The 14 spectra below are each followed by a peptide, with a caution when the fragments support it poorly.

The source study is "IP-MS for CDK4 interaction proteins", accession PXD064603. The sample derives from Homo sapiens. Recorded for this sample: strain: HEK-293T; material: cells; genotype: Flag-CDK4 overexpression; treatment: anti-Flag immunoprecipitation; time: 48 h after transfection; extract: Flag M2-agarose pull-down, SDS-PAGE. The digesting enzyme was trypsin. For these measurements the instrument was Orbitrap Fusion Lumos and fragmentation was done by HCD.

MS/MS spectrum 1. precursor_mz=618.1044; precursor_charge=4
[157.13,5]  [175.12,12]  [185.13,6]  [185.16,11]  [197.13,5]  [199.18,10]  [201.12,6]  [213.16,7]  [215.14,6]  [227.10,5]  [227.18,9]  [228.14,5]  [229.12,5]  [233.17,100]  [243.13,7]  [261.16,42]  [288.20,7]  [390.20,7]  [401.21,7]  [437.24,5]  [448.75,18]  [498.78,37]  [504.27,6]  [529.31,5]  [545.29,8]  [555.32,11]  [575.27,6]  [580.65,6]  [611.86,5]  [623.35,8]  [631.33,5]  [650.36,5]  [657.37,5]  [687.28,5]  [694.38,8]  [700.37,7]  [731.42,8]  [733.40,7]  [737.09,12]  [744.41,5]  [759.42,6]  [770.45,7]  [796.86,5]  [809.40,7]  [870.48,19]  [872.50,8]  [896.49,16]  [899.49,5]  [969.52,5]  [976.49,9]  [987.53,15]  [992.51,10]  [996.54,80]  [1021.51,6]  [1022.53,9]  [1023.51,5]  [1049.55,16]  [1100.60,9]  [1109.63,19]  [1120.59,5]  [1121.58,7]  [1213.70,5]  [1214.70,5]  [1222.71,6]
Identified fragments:
- 233.17: a(2)
- 996.54: y(8)
- 261.16: b(2)
- 498.78: y(8)²⁺
- 870.48: y(14)²⁺
- 1109.63: y(9)
- 175.12: y(1)
- 737.09: y(18)³⁺
- 555.32: y(9)²⁺
- 185.16: int VI-CO
- 199.18: int IL-CO
- 227.18: int IL
- 623.35: y(15)³⁺
- 390.20: b(3)
- 401.21: y(3)
- 770.45: y(6)
- 243.13: int LE
- 213.16: int VI
- 201.12: int EV-CO
- 580.65: y(14)³⁺
- 1222.71: y(10)
- 215.14: int LE-CO
- 227.10: int PE
- 657.37: y(5)
- 631.33: int PFC[+71.0371]VI
- 611.86: y(10)²⁺
- 529.31: y(4)
- 899.49: y(7)
- 744.41: int PFC[+71.0371]VIL
- 229.12: int EV
Top hit: FLEVIKPFC[+71.0371]VILPEIQKPER [leaning]

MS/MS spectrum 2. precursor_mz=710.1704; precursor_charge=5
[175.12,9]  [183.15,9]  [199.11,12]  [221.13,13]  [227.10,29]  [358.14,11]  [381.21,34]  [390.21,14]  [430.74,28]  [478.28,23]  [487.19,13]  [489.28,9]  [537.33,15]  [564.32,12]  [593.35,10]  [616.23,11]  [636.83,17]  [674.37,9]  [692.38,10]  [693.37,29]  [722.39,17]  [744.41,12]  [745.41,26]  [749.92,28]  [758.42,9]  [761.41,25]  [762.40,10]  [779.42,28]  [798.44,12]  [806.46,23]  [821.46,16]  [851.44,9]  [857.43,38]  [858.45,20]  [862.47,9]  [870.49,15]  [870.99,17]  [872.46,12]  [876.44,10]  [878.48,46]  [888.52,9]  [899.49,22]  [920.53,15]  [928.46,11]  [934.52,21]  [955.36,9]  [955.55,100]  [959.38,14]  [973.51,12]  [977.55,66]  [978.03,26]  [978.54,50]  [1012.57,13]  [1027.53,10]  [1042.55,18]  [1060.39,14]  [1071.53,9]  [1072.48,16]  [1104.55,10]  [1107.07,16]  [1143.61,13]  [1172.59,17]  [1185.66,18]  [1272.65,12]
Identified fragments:
- 977.55: b(9)
- 878.48: b(8)
- 857.43: y(22)³⁺
- 381.21: b(7)-H2O²⁺
- 227.10: int PE
- 693.37: y(11)²⁺
- 779.42: b(7)
- 749.92: y(12)²⁺
- 430.74: b(8)-H2O²⁺
- 978.03: y(17)²⁺
- 761.41: b(7)-H2O
- 806.46: y(13)²⁺
- 899.49: y(7)
- 934.52: y(16)²⁺
- 1042.55: y(18)²⁺
- 636.83: y(10)²⁺
- 870.99: y(14)²⁺ isotope
- 1172.59: y(20)²⁺
- 1107.07: y(19)²⁺
- 537.33: y(4)
- 870.49: y(14)²⁺
- 390.21: b(7)²⁺
- 1012.57: y(8)
- 487.19: int PEME
- 1143.61: y(9)
- 798.44: y(6)
- 199.11: int PE-CO
- 1272.65: y(10)
- 564.32: b(5)
- 616.23: int PEMEE
- 358.14: int PEM
- 692.38: b(6)
- 674.37: b(6)-H2O
- 489.28: b(9)²⁺
- 175.12: y(1)
Top hit: [+57.0215]-GPRPVQSVVPEMEESGAQLLLEMLTFNPHKR [leaning]

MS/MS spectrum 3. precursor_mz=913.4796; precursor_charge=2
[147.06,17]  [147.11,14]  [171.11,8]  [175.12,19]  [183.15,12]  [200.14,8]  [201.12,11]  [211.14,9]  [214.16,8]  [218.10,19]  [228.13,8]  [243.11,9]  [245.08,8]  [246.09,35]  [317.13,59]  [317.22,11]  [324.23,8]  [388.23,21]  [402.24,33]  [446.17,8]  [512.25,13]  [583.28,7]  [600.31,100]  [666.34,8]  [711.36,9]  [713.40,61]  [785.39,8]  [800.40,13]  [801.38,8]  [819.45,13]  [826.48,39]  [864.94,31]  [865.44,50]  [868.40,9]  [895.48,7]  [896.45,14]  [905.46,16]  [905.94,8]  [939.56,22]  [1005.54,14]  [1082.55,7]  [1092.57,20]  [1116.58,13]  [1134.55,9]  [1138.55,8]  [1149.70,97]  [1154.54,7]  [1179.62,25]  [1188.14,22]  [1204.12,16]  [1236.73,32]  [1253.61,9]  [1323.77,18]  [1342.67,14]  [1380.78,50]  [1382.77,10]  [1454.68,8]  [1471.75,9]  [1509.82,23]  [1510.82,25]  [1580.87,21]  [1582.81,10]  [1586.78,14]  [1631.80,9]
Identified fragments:
- 600.31: y(5)
- 1149.70: y(10)
- 713.40: y(6)
- 317.13: b(3)
- 1380.78: y(13)
- 826.48: y(7)
- 246.09: b(2)
- 1236.73: y(11)
- 1510.82: y(14) isotope
- 1509.82: y(14)
- 939.56: y(8)
- 388.23: y(3)
- 1580.87: y(15)
- 175.12: y(1)
- 218.10: a(2)
- 1323.77: y(12)
- 147.06: a(1)
- 183.15: int PL-CO
- 211.14: int PL
- 324.23: int PLL
- 446.17: b(4)
- 583.28: y(5)-NH3
Top hit: C[+71.0371]AAEGSSPLLLLPDNVR [leaning]

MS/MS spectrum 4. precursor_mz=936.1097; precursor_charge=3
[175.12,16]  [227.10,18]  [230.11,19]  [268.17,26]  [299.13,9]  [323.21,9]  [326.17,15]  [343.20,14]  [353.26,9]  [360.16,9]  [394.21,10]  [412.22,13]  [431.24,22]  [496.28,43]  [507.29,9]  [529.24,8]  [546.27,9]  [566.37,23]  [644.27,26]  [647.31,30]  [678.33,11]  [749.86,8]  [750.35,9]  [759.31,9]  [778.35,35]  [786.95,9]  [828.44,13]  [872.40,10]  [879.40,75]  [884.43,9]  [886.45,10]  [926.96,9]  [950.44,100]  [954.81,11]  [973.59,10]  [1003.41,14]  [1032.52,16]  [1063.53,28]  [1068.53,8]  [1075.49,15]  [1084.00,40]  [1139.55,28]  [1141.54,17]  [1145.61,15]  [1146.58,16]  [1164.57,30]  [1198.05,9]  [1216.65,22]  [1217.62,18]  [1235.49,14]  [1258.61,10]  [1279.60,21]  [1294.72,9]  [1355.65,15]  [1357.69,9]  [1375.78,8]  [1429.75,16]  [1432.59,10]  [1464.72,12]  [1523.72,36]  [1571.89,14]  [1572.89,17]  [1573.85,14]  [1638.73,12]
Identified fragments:
- 950.44: y(8)
- 879.40: y(7)
- 496.28: int PGLLD
- 1084.00: y(18)²⁺
- 1523.72: y(13)
- 778.35: y(6)
- 647.31: y(5)
- 1164.57: y(10)
- 1063.53: y(9)
- 268.17: int PGL
- 644.27: int PC[+57.0215]E[+14.0157]KD
- 431.24: y(3)
- 1279.60: y(11)
- 175.12: y(1)
- 326.17: int LDP
- 1075.49: y(18)-NH3²⁺
- 412.22: b(5)
- 1638.73: y(14)
- 394.21: b(5)-H2O
- 872.40: b(16)²⁺
- 1198.05: y(20)²⁺
- 360.16: int DPF
- 507.29: b(6)-H2O
- 299.13: b(4)
- 546.27: y(4)
- 529.24: y(4)-NH3
Top hit: GSPGLLDPC[+57.0215]E[+14.0157]KDPFDTLATMTDQQR [tentative]; or GSPGLLDPC[+57.0215]EK[+14.0157]DPFDTLATMTDQQR [doubtful]; or GSPGLLDPC[+57.0215]EKD[+14.0157]PFDTLATMTDQQR [doubtful]

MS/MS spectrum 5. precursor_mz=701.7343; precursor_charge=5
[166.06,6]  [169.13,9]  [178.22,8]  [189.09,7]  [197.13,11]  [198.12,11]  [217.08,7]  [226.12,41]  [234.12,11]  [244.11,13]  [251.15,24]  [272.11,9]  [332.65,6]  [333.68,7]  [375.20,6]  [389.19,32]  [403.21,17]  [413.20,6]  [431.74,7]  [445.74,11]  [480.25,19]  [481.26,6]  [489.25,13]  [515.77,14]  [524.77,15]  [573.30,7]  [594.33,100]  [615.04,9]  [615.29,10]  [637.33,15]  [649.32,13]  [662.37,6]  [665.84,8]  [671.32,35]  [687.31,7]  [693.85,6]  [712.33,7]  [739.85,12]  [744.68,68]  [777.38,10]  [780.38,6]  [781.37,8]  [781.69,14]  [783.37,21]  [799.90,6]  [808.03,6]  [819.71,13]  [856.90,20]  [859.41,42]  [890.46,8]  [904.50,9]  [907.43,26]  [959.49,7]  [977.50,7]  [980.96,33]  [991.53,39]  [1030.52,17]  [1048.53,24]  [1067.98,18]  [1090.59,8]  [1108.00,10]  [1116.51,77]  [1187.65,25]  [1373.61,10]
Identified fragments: none made
Top hit: no peptide assigned

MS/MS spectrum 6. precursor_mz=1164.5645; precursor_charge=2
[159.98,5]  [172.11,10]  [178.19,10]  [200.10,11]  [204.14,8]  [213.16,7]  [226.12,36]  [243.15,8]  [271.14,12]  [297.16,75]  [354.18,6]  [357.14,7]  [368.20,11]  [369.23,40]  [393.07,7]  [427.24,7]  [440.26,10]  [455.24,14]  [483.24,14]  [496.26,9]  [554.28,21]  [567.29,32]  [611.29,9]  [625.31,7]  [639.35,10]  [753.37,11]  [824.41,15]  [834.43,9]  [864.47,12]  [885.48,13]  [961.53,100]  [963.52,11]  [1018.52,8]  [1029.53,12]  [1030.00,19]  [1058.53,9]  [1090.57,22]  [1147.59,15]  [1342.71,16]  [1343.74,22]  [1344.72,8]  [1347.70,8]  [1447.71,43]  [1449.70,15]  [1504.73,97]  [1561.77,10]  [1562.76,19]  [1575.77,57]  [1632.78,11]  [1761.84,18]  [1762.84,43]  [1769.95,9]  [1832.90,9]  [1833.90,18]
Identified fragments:
- 961.53: y(9)
- 1504.73: y(14)
- 297.16: int APQ
- 1575.77: y(15)
- 1447.71: y(13)
- 369.23: y(3)
- 226.12: int PQ
- 567.29: b(6)
- 1090.57: y(10)
- 554.28: int PQAWA
- 1833.90: y(17) isotope
- 1761.84: y(16)
- 824.41: b(8)
- 483.24: int PQAW
- 271.14: b(3)
- 864.47: y(8)
- 200.10: b(2)
- 368.20: b(4)
- 753.37: b(7)
- 639.35: y(6)
- 440.26: y(4)
- 172.11: a(2)
- 1832.90: y(17)
- 611.29: int PQAWAG
- 496.26: b(5)
- 243.15: a(3)
Top hit: [+57.0215]-AAAPQAWAGPMEEPPQAQAPPR [leaning]

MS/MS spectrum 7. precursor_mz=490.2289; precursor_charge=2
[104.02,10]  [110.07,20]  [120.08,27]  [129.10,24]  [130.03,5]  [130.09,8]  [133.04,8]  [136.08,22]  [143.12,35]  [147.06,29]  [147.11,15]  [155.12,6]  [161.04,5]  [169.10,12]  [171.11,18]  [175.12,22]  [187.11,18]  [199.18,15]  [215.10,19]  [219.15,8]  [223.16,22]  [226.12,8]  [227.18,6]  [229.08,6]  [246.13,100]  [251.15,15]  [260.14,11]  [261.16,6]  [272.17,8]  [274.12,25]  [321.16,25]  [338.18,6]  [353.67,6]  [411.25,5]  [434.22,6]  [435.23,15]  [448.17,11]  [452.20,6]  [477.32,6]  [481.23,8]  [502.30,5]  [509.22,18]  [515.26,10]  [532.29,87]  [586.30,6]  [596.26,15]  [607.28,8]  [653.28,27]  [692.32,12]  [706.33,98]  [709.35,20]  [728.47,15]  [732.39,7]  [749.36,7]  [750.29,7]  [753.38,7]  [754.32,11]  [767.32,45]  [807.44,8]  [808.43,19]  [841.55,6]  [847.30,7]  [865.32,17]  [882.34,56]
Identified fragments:
- 246.13: a(2)
- 706.33: y(5)
- 532.29: y(4)
- 321.16: y(2)-NH3
- 274.12: b(2)
- 175.12: y(1)
- 136.08: imm Y
- 435.23: y(3)
- 448.17: b(3)
- 515.26: y(4)-NH3
- 133.04: a(1)
- 481.23: prec-H2O²⁺
- 338.18: y(2)
- 353.67: y(5)²⁺
Top hit: C[+57.0215]IC[+71.0371]PPYR [fairly confident]

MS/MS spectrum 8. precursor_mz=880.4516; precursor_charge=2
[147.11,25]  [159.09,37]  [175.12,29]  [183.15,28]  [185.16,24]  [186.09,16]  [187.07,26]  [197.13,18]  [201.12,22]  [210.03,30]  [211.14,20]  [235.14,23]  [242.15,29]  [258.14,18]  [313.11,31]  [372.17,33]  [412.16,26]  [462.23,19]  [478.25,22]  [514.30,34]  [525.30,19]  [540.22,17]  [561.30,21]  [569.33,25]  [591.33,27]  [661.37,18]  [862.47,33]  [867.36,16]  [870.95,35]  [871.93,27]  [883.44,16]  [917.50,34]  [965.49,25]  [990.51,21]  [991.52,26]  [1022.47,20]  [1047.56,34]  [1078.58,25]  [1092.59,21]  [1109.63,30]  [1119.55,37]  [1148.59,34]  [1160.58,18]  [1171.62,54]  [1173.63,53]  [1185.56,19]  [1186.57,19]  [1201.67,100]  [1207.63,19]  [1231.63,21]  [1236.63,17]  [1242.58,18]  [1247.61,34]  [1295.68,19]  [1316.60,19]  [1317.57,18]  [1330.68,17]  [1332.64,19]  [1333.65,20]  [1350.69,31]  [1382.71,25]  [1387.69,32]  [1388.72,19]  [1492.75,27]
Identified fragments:
- 1201.67: y(11)
- 159.09: imm W
- 870.95: prec-H2O²⁺
- 372.17: b(3)
- 862.47: y(8)
- 591.33: y(5)
- 412.16: b(4)-NH3
- 991.52: y(9)
- 147.11: y(1)
- 1382.71: b(13)
- 478.25: y(4)
- 258.14: y(2)-H2O
- 540.22: b(5)-H2O
- 186.09: b(2)
Top hit: QGWGEPLEATVITTEK as its M+1 isotope [confident]

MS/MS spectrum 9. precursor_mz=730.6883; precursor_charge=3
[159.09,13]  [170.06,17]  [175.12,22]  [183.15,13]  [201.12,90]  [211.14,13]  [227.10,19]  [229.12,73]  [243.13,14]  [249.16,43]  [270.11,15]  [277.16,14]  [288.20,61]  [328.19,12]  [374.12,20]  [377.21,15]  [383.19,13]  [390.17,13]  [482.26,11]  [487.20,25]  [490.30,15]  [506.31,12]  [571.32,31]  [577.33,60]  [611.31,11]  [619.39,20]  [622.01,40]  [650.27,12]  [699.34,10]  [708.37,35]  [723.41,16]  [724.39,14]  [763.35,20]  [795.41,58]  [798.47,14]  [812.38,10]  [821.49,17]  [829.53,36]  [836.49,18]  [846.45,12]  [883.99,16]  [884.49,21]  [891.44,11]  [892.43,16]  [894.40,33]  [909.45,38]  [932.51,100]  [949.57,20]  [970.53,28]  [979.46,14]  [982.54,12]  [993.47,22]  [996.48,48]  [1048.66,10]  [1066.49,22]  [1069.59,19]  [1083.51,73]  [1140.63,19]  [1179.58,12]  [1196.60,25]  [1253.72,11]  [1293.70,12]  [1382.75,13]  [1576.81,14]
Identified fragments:
- 1083.51: y(10)
- 577.33: y(5)
- 795.41: y(7)
- 996.48: y(9)
- 249.16: a(2)
- 909.45: y(8)
- 708.37: y(6)
- 894.40: b(7)
- 487.20: int LDEE
- 1196.60: y(11)
- 1066.49: y(10)-NH3
- 993.47: b(8)
- 175.12: y(1)
- 763.35: b(6)
- 374.12: int DEE
- 892.43: y(8)-NH3
- 490.30: y(4)
- 377.21: y(3)
- 979.46: y(9)-NH3
- 277.16: b(2)
- 1179.58: y(11)-NH3
- 650.27: b(5)
- 891.44: y(8)-H2O
Top hit: YLDEELMVLSSNSMSLTTR as its M+1 isotope [confident]

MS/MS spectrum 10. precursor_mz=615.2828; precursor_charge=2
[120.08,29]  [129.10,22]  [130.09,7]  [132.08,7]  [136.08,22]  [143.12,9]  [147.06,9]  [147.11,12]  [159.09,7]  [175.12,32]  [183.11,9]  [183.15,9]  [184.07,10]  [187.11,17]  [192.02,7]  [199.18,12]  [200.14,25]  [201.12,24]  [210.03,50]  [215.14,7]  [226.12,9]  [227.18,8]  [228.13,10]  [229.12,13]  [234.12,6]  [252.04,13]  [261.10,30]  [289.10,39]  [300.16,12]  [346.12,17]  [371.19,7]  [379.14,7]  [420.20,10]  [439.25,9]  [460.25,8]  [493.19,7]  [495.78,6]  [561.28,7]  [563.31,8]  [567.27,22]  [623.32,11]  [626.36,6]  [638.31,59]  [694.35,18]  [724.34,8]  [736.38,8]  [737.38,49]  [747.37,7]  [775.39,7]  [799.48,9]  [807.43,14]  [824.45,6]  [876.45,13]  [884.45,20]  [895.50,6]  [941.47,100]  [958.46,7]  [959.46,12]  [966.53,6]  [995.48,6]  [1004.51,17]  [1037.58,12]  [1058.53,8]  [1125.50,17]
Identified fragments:
- 941.47: y(8)
- 638.31: y(5)
- 737.38: y(6)
- 289.10: b(2)
- 175.12: y(1)
- 261.10: a(2)
- 120.08: imm F
- 567.27: y(4)
- 884.45: y(7)
- 346.12: b(3)
- 420.20: y(3)
- 379.14: int C[+71.0371]GF
- 493.19: b(4)
Top hit: NC[+71.0371]GFVAFMNR [leaning]

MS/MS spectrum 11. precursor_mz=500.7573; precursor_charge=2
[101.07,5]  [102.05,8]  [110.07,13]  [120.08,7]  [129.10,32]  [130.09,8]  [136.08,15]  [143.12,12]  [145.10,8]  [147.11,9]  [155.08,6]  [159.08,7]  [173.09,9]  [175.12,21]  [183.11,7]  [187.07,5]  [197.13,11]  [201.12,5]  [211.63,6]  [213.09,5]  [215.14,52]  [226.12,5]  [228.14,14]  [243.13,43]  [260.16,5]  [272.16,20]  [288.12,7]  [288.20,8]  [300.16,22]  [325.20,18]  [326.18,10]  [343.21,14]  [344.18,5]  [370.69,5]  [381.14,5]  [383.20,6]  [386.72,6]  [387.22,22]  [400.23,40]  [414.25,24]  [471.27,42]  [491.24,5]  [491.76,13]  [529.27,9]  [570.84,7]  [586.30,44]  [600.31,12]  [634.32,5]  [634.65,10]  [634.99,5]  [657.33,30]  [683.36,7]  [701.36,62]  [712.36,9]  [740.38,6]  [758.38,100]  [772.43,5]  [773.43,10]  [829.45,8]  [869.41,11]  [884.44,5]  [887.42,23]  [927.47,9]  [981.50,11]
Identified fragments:
- 758.38: y(7)
- 215.14: a(2)
- 586.30: y(5)
- 243.13: b(2)
- 657.33: y(6)
- 414.25: y(4)
- 887.42: y(8)
- 175.12: y(1)
- 325.20: y(3)-H2O
- 228.14: y(2)-H2O
- 343.21: y(3)
- 869.41: y(8)-H2O
- 173.09: int TA
- 102.05: imm E
- 145.10: int TA-CO
- 155.08: int TA-H2O
- 370.69: y(7)-H2O²⁺
- 344.18: b(3)
Top hit: LETAD[+57.0215]APAR [tentative]

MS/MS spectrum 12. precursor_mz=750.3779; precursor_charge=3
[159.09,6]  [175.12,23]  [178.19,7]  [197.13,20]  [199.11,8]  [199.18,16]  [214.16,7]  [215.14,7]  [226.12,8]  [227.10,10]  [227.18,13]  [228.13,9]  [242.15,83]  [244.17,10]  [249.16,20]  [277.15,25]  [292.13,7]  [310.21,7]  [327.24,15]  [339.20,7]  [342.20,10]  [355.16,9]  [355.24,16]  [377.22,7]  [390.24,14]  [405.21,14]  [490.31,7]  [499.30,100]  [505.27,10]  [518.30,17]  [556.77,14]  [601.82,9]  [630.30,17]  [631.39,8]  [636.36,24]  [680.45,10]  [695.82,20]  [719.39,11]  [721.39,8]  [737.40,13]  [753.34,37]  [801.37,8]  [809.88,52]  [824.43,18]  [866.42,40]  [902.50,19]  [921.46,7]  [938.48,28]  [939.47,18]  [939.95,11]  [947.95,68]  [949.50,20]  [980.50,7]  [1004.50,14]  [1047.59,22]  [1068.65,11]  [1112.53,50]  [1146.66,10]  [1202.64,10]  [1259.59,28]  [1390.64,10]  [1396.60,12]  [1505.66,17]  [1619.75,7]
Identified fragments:
- 499.30: y(4)
- 242.15: b(3)
- 947.95: y(15)²⁺
- 809.88: y(13)²⁺
- 1112.53: y(9)
- 866.42: y(14)²⁺
- 753.34: y(12)²⁺
- 938.48: y(8)
- 1259.59: y(10)
- 277.15: int IY
- 636.36: y(5)
- 175.12: y(1)
- 695.82: y(11)²⁺
- 249.16: int IY-CO
- 824.43: y(7)
- 1505.66: y(12)
- 518.30: b(5)
- 630.30: y(10)²⁺
- 355.24: b(4)
- 199.18: int LI-CO
- 327.24: a(4)
- 1004.50: y(16)²⁺
- 390.24: int LIY
- 556.77: y(9)²⁺
- 737.40: y(6)
- 227.18: int LI
- 719.39: y(6)-H2O
- 1390.64: y(11)
- 505.27: int YLLD
- 342.20: int LLD
- 228.13: int QV
- 801.37: y(13)-NH3²⁺
- 226.12: int PQ
- 631.39: b(6)
- 921.46: y(8)-NH3
- 214.16: a(3)
Top hit: GALIYLLDMFC[+71.0371]NSTHPQVR [leaning]

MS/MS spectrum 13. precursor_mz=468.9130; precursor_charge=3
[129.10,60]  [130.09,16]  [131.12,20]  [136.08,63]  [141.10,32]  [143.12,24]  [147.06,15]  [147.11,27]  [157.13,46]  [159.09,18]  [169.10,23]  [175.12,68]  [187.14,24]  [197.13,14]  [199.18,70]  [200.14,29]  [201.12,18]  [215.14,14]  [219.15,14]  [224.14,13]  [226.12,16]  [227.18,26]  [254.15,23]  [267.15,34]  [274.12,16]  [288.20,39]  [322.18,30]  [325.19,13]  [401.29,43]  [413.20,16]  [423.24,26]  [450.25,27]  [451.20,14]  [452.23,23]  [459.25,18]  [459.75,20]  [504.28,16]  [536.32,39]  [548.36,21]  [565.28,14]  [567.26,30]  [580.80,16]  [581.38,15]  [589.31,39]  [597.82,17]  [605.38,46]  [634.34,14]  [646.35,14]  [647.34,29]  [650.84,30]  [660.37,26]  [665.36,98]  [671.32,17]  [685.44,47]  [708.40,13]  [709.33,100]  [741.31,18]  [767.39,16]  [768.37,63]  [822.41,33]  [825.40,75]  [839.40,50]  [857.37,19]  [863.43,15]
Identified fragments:
- 175.12: y(1)
- 605.38: y(5)
- 401.29: y(3)
- 589.31: y(9)²⁺
- 288.20: y(2)
- 200.14: a(2)
- 548.36: y(4)
- 857.37: b(7)
- 671.32: b(5)
Top hit: NIRD[+57.0215]DEGFIIR [doubtful]; or NIRDD[+57.0215]EGFIIR [doubtful]

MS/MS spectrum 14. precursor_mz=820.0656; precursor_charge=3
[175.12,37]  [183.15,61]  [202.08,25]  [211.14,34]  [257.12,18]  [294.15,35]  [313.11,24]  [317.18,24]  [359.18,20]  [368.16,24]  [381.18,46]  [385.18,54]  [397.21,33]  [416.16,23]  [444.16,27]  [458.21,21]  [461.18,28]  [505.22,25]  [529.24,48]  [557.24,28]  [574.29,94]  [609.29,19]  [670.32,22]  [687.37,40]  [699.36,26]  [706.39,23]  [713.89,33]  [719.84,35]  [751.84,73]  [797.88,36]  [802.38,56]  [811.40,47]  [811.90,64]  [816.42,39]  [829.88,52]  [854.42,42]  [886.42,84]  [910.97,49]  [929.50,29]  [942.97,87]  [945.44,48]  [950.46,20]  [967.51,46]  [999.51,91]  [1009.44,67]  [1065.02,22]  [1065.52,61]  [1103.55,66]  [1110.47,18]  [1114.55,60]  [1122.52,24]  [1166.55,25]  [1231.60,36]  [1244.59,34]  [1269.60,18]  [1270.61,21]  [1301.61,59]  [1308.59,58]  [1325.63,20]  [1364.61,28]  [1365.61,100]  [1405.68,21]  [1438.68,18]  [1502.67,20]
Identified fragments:
- 1365.61: y(12)
- 999.51: y(18)²⁺
- 942.97: y(17)²⁺
- 886.42: y(16)²⁺
- 751.84: y(13)²⁺
- 1009.44: y(8)
- 1301.61: y(12)-CH4SO
- 1308.59: y(11)
- 829.88: y(15)²⁺
- 910.97: y(17)-CH4SO²⁺
- 945.44: y(8)-CH4SO
- 381.18: y(3)
- 967.51: y(18)-CH4SO²⁺
- 854.42: y(16)-CH4SO²⁺
- 797.88: y(15)-CH4SO²⁺
- 294.15: y(2)
- 719.84: y(13)-CH4SO²⁺
- 1244.59: y(11)-CH4SO
- 397.21: int PTTP
- 461.18: b(5)
- 557.24: b(6)-NH3
- 444.16: b(5)-NH3
- 505.22: y(8)²⁺
- 313.11: b(4)-NH3
- 317.18: y(3)-CH4SO
- 670.32: b(7)-NH3
- 1065.02: y(19)²⁺
- 359.18: int NML
- 1502.67: y(13)
- 609.29: y(5)
- 1438.68: y(13)-CH4SO
- 1110.47: y(9)
Top hit: AGSNMLLIGVHGPTTPC[+57.0215]E[+14.0157]EVSM[+15.9949]K [leaning]; or AGSNMLLIGVHGPTTPC[+57.0215]EE[+14.0157]VSM[+15.9949]K [doubtful]